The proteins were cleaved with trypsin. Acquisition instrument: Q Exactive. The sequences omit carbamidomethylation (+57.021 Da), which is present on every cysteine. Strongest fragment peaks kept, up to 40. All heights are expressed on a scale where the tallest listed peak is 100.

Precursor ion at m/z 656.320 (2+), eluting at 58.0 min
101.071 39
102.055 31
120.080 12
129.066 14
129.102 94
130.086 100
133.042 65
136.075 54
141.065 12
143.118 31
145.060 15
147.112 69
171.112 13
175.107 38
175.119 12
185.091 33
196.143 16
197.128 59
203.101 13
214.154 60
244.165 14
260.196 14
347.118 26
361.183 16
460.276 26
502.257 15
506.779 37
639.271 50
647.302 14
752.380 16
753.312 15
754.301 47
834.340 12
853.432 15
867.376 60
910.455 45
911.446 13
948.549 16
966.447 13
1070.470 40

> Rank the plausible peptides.
QLCGTYEAELK
Estimated probability: 90%
Next best: none

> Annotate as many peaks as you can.
130.086 y_1-NH3, 129.102 y_1-H2O, 147.112 y_1, 133.042 C(cam) immonium, 214.154 a_2, 136.075 Y immonium, 910.455 y_8, 1070.470 y_9, 101.071 a_1, 102.055 E immonium, 460.276 y_4, 752.380 y_6, 853.432 y_7, 260.196 y_2, 647.302 precursor-H2O++, 834.340 b_7-H2O